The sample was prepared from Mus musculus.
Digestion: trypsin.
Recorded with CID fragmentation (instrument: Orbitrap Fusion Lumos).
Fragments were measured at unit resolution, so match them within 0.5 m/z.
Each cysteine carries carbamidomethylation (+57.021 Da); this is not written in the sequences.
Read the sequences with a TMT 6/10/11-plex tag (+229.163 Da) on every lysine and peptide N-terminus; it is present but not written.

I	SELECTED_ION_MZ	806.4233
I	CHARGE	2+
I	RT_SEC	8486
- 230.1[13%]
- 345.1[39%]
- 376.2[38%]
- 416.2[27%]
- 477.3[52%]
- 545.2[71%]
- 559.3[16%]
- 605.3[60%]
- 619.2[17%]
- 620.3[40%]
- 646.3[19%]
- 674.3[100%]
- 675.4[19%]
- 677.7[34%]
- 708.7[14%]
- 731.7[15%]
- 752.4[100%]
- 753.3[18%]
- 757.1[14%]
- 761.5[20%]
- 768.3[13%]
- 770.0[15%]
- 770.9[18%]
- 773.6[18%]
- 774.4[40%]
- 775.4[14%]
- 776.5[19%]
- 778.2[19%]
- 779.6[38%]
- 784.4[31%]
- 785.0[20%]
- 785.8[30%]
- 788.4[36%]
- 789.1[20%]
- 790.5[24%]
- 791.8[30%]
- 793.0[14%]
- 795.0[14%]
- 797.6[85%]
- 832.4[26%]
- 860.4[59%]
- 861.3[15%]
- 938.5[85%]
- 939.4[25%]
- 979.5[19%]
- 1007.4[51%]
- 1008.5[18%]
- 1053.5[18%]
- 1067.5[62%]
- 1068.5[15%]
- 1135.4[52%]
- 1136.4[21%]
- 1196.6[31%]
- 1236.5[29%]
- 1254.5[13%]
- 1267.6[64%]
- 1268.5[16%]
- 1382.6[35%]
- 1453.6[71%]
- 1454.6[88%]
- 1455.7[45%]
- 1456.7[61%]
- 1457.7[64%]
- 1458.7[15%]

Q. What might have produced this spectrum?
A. DAEEWFQTK (high, 99%)

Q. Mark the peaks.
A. 345.1 is b1; 376.2 is y1; 416.2 is b2; 477.3 is y2; 545.2 is b3; 605.3 is y3; 646.3 is a4; 674.3 is b4; 675.4 is b4 isotope; 752.4 is y4; 753.3 is y4 isotope; 797.6 is precursor-H2O 2+; 860.4 is b5; 861.3 is b5 isotope; 938.5 is y5; 939.4 is y5 isotope; 1007.4 is b6; 1008.5 is b6 isotope; 1067.5 is y6; 1068.5 is y6 isotope; 1135.4 is b7; 1136.4 is b7 isotope; 1196.6 is y7; 1236.5 is b8; 1267.6 is y8; 1268.5 is y8 isotope

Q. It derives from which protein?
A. Keratin, type I cytoskeletal 13 (Krt13, P08730), residues 283 to 291.